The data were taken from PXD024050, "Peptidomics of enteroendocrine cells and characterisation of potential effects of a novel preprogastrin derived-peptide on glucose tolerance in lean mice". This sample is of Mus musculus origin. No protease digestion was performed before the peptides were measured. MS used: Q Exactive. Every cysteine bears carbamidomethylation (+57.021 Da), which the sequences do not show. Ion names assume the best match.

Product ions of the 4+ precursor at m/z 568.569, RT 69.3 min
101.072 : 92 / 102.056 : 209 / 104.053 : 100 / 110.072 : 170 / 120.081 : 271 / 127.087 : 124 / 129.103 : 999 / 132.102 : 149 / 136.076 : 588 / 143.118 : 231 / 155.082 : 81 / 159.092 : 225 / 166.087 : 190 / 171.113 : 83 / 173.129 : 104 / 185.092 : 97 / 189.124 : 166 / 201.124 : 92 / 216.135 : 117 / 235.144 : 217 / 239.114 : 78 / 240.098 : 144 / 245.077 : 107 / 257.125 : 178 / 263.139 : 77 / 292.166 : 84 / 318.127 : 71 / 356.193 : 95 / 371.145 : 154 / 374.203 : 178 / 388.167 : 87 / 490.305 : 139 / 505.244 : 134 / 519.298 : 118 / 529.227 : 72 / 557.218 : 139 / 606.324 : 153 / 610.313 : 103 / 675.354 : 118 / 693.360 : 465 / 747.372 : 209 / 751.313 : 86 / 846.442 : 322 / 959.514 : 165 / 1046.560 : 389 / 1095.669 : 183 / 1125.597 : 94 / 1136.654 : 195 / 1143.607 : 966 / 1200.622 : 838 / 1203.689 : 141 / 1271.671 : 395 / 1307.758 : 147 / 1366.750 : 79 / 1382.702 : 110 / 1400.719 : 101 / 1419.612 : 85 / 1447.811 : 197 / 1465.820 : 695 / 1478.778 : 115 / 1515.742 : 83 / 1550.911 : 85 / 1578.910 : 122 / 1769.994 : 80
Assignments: 132.10 -> y1+, 189.12 -> y2+, 519.30 -> y5+, 606.32 -> y6+, 693.36 -> y7+, 263.14 -> b2+, 490.31 -> b4+, 1095.67 -> b9+, 1307.76 -> b11+, 1465.82 -> b13+, 1578.91 -> b14+, 171.11 -> y2-H2O+, 675.35 -> y7-H2O+, 846.44 -> y9-NH3+, 374.20 -> b3-NH3+, 1447.81 -> b13-H2O+, 235.14 -> a2+, 1550.91 -> a14+, 101.07 -> imm(Q), 104.05 -> imm(M), 110.07 -> imm(H), 136.08 -> imm(Y)
Top candidate: VYKVLKQVHPDTGISSKAMGI
Confidence: 0.99
PTMs: none | Formula: C102H171N27O29S | Theoretical neutral mass: 2270.2457 Da | Bond coverage: 10 of 20 | Residues whose order the peaks leave open: V1-Y2, K3-V4, L5-H9, P10-D11, T12-G13, K17-M19
Probable second peptide in the scan: QQMWISKQEYDEAGPSIVHRKCF, 5+, precursor 568.28. Ions: 166.09 -> y1+, 257.13 -> b2+, 388.17 -> b3+, 610.31 -> y4+, 747.37 -> y5+, 1046.56 -> y8+, 1143.61 -> y9+, 1271.67 -> y11+, 1400.72 -> y12+, 1515.74 -> y13+